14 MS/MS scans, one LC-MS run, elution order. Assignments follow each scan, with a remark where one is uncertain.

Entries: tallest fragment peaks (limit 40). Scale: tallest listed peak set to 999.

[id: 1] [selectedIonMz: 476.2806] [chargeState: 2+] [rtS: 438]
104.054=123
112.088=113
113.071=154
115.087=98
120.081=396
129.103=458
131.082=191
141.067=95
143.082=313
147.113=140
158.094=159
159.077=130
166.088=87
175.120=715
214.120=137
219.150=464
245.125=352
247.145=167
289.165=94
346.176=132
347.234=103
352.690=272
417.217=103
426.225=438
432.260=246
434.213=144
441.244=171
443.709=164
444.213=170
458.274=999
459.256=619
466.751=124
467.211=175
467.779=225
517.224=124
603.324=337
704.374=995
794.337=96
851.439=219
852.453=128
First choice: RLHEQLR (about even, 60%)
Peak assignments: imm. R-NH3 112.088, y1-NH3 158.094, y1 175.120

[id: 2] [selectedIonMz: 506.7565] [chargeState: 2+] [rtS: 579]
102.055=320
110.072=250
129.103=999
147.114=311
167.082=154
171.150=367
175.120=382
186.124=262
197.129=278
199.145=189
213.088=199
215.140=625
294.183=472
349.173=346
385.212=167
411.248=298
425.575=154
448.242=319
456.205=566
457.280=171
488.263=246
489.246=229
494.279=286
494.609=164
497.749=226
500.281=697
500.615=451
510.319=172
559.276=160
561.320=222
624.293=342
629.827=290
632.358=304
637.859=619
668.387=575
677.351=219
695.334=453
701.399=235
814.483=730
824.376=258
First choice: ENHAALMAR (highly likely, 90%)
Modified residues: none | Monoisotopic mass: 1011.4920 Da | Matched intensity: 14% | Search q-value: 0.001 | Organism: Methanococcus maripaludis
Peak assignments: a1 102.055, imm. H 110.072, y1 175.120, y7^2 385.212, p-H2O^2 497.749, y5 561.320, y6 632.358

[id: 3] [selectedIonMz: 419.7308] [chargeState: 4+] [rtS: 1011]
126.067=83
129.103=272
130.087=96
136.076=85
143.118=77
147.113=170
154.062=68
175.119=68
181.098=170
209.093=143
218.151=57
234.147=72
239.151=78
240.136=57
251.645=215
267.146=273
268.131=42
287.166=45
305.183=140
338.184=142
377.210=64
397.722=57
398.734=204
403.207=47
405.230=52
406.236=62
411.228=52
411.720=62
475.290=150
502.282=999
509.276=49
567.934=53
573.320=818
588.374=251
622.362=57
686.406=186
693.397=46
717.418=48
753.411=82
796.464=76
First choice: LMKEDDVKEGLIASK (highly likely, 90%)
Modified residues: none | Monoisotopic mass: 1674.8862 Da | Matched intensity: 18% | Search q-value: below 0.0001 | Organism: Methanococcus maripaludis
Peak assignments: y1-H2O 129.103, y1-NH3 130.087, y1 147.113, y2 234.147, y3 305.183, y6 588.374, y7 717.418

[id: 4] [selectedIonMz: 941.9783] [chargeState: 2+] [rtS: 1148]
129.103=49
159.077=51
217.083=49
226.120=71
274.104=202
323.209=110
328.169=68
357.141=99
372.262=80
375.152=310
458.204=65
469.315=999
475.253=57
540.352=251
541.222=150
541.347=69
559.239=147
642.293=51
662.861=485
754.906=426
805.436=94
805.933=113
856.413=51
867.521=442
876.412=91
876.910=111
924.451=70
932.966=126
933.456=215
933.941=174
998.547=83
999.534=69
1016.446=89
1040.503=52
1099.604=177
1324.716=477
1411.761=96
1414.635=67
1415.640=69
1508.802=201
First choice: TGDTPSPQTMPMVAPPKK (almost certain, 99%)
Modified residues: none | Monoisotopic mass: 1881.9329 Da | Matched intensity: 87% | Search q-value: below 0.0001 | Organism: Nitratidesulfovibrio vulgaris
Peak assignments: y1-H2O 129.103, b2 159.077, internal-DT 217.083, internal-PQ 226.120, b3 274.104, internal-PPK 323.209, internal-PMV 328.169, b4-H2O 357.141, y3 372.262, b4 375.152, y4 469.315, y5 540.352, b6-H2O 541.222, b6 559.239, internal-PSPQTM 642.293, y12^2 662.861, y14^2 754.906, y15^2 805.436, y15^2 isotope 805.933, y8 867.521, p-H2O^2 932.966, p-NH3^2 933.456, b10 1016.446, y10 1099.604, y12 1324.716, y13 1411.761, b14 1414.635, b14 isotope 1415.640, y14 1508.802

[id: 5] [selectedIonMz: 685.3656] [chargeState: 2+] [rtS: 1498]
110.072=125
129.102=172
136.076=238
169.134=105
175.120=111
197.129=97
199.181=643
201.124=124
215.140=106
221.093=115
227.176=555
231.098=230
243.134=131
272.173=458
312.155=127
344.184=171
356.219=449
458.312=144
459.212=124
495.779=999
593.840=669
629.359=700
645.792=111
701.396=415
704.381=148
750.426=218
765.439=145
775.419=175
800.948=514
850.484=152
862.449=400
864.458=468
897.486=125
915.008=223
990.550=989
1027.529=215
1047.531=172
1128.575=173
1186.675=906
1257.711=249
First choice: GAITYYGSPTALR (highly likely, 90%)
Modified residues: none | Monoisotopic mass: 1368.7038 Da | Matched intensity: 13% | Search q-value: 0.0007 | Organism: Nitratidesulfovibrio vulgaris
Peak assignments: imm. Y 136.076, y1 175.120, y7 701.396, y8 864.458, y9 1027.529, y10 1128.575
Probable second peptide in the scan: LLEVTEIAPVPQHVKEPR (3+, m/z 685.73): b2 227.176, y2 272.173, b3 356.219, y6 765.439, y8 990.550, y10 1186.675, y11 1257.711

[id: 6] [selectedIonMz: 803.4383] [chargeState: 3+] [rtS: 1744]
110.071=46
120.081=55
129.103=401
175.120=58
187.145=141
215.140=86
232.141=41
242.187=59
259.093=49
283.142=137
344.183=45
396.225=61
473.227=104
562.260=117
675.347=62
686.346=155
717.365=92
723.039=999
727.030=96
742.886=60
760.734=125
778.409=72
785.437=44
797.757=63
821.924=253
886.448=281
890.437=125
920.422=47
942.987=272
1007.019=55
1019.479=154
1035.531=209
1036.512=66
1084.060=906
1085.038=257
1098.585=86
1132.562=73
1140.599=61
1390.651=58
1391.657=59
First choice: KLPGQLESALPGMRDEAQQLAR (almost certain, 99%)
Modified residues: none | Monoisotopic mass: 2407.2642 Da | Matched intensity: 62% | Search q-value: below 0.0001 | Organism: Nitratidesulfovibrio vulgaris
Peak assignments: y1 175.120, b2 242.187, internal-PGQ 283.142, internal-LPGQ 396.225, y12^2 686.346, y20^3 723.039, y13^2 742.886, y21^3 760.734, y14^2 778.409, p-NH3^3 797.757, y15^2 821.924, y16^2 886.448, y17^2 942.987, y18^2 1007.019, y19^2 1035.531, y20^2 1084.060, y21^2 1140.599
Probable second peptide in the scan: TIEEIESQISQDGR (2+, m/z 802.90): b2 215.140, y2 232.141, b3 344.183, b4 473.227, y5 562.260, y6 675.347, y8 890.437, y9 1019.479, y10 1132.562, y12 1390.651

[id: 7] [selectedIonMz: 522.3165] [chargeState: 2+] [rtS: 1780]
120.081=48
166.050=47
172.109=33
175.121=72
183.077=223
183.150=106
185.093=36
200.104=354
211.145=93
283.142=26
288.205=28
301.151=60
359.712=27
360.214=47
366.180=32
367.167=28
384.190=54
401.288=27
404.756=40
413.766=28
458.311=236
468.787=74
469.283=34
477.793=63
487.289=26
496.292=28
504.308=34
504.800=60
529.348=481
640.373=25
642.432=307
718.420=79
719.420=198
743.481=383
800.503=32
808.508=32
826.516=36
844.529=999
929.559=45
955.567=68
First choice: AQTTLAGLLR (almost certain, 99%)
Modified residues: none | Monoisotopic mass: 1042.6135 Da | Matched intensity: 75% | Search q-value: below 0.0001 | Organism: Nitratidesulfovibrio vulgaris
Peak assignments: a2 172.109, y1 175.121, b2-NH3 183.077, b2 200.104, b3-H2O 283.142, y2 288.205, b3 301.151, b4-H2O 384.190, y3 401.288, y8-H2O^2 413.766, y4 458.311, y9-H2O^2 477.793, y5 529.348, y6 642.432, y7 743.481, y8-H2O 826.516, y8 844.529, y9-NH3 955.567

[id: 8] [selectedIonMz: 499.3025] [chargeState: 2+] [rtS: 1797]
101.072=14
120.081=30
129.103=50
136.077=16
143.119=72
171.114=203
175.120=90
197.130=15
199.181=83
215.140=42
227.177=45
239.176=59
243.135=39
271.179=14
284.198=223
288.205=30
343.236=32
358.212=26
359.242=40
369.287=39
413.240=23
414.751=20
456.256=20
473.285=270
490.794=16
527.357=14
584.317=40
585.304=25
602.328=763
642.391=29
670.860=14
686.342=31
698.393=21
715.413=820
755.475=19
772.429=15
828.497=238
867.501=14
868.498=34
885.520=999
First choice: ELLDALPVK (highly likely, 90%)
Modified residues: none | Monoisotopic mass: 996.5855 Da | Matched intensity: 5% | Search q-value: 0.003 | Organism: Nitratidesulfovibrio vulgaris
Peak assignments: y1-H2O 129.103, a2 215.140, b2 243.135, y3 343.236, p-NH3^2 490.794, y5 527.357, y6 642.391, y7 755.475

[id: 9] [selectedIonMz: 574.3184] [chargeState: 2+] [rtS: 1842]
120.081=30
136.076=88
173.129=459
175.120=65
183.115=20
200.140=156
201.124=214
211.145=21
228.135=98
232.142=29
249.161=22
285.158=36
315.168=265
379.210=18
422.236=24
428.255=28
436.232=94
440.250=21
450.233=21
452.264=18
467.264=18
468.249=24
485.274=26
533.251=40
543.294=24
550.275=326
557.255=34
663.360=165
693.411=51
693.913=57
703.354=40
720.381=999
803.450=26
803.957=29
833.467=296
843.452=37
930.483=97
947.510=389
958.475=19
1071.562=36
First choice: SLNLGINGFGR (almost certain, 99%)
Modified residues: none | Monoisotopic mass: 1146.6146 Da | Matched intensity: 88% | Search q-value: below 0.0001 | Organism: Nitratidesulfovibrio vulgaris
Peak assignments: imm. F 120.081, a2 173.129, y1 175.120, b2-H2O 183.115, internal-LN-CO 200.140, b2 201.124, internal-LN 228.135, y2 232.142, internal-NLG 285.158, b3 315.168, y3 379.210, b4 428.255, y4 436.232, b5-H2O 467.264, b5-NH3 468.249, b5 485.274, y5-NH3 533.251, y5 550.275, y6 663.360, y7-NH3 703.354, y7 720.381, y8 833.467, y9-NH3 930.483, y9 947.510

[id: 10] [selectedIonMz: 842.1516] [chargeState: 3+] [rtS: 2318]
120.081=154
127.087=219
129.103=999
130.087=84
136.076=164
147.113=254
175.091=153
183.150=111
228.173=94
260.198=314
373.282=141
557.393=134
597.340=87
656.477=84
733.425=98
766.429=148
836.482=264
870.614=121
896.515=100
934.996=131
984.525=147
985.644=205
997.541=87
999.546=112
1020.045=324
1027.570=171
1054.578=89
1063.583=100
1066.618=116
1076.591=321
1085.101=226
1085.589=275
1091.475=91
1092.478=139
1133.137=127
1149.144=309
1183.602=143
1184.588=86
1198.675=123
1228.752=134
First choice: KVKDYVTYGEIDKDTLVALILK (almost certain, 99%)
Modified residues: none | Monoisotopic mass: 2523.4200 Da | Matched intensity: 77% | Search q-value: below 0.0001 | Organism: Methanococcus maripaludis
Peak assignments: y1-H2O 129.103, y1-NH3 130.087, imm. Y 136.076, y1 147.113, b2 228.173, y2 260.198, y3 373.282, y5 557.393, y6 656.477, b6 733.425, y20^3 766.429, p-NH3^3 836.482, y8 870.614, y16^2 896.515, b16^2 934.996, b17^2 984.525, y9 985.644, b8 997.541, b18^2 1020.045, y18^2 1027.570, b9 1054.578, b19^2 1076.591, y19^2 1085.101, b20^2 1133.137, y20^2 1149.144, b10 1183.602, y21^2 1198.675, y11 1228.752

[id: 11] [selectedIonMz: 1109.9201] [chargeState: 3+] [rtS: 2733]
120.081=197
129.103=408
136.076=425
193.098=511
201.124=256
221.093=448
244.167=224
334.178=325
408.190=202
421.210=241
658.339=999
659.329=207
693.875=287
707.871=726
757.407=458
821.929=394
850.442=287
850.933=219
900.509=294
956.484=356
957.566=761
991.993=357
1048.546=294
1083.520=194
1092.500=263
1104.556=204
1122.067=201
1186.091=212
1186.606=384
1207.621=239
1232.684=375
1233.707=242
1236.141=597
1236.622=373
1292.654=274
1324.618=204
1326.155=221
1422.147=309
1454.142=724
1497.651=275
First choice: RAPLLFMAHYDVVEGPDALFQPVLSDSVLK (highly likely, 90%)
Modified residues: none | Monoisotopic mass: 3326.7373 Da | Matched intensity: 49% | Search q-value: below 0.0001 | Organism: Nitratidesulfovibrio vulgaris
Peak assignments: imm. F 120.081, y1-H2O 129.103, imm. Y 136.076, internal-LS 201.124, b11^2 658.339, b12^2 707.871, b13^2 757.407, b14^2 821.929, b15^2 850.442, b8 900.509, b17^2 956.484, y9 957.566, b18^2 991.993, b19^2 1048.546, b20^2 1122.067, b21^2 1186.091, y11 1232.684

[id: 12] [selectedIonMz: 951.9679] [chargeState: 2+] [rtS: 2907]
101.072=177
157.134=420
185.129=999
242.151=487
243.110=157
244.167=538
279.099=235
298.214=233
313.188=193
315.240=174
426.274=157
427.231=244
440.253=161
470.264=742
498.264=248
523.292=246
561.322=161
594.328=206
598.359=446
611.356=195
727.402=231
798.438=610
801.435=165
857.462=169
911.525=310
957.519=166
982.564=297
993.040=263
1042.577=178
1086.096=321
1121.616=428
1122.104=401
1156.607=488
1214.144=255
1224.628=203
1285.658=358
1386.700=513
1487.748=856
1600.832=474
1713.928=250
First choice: DYVMGIEFFDVNGGLVK (about even, 60%)
Peak assignments: b2 279.099, y8 801.435, y11 1224.628

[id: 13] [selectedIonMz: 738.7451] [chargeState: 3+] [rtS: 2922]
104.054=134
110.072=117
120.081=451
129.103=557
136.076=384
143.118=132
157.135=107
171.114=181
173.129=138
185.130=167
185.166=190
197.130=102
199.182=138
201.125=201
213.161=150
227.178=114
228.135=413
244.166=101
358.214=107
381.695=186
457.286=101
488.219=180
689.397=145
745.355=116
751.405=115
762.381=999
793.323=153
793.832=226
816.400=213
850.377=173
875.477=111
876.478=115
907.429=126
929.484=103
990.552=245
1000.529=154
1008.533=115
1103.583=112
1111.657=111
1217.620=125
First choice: LNIPFIVVTGGPMLPGEFQGK (highly likely, 90%)
Modified residues: none | Monoisotopic mass: 2213.1918 Da | Matched intensity: 45% | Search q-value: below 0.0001 | Organism: Methanococcus maripaludis
Peak assignments: imm. M 104.054, imm. F 120.081, y1-H2O 129.103, b2 228.135, internal-IPF 358.214, y7^2 381.695, internal-PFIV 457.286, y7-NH3 745.355, y7 762.381, y8 875.477, y8 isotope 876.478, b11 1111.657, y12 1217.620

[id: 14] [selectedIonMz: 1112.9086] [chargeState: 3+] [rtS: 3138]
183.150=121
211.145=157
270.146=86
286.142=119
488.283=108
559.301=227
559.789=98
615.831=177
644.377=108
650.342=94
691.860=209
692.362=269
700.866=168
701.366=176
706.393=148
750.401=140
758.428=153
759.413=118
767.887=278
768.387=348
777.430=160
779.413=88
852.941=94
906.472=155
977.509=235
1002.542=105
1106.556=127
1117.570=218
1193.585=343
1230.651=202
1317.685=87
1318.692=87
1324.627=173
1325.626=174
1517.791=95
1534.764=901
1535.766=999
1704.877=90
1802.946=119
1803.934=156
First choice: SSITVRNPFDLSTVGEVPLMSEAEAFAALER (almost certain, 99%)
Modified residues: none | Monoisotopic mass: 3335.6708 Da | Matched intensity: 83% | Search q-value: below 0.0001 | Organism: Nitratidesulfovibrio vulgaris
Peak assignments: internal-PL-CO 183.150, internal-PL 211.145, b3-H2O 270.146, internal-VGE 286.142, y4 488.283, b11^2 615.831, b6 644.377, b12-H2O^2 650.342, b13-H2O^2 700.866, b13-H2O^2 isotope 701.366, y6 706.393, b14-H2O^2 750.401, b14^2 759.413, y14^2 767.887, y14^2 isotope 768.387, y7 777.430, y8 906.472, y9 977.509, b9 1002.542, y10 1106.556, b10 1117.570, y11 1193.585, b11 1230.651, b12 1317.685, b12 isotope 1318.692, y12 1324.627, y12 isotope 1325.626, b14 1517.791, y14 1534.764, y14 isotope 1535.766, b17 1802.946

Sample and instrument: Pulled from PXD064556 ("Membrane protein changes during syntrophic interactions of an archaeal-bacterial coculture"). Organisms in this study: Nitratidesulfovibrio vulgaris str. Hildenborough and Methanococcus maripaludis S2. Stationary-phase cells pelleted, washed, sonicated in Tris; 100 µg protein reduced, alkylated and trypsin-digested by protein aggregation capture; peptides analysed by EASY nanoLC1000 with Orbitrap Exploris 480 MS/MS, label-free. Recorded for this sample: material: whole cells; medium: CCMA medium, anaerobic, 37 °C; time: stationary phase. The sample was digested using trypsin. Setup: Orbitrap Exploris 480, HCD.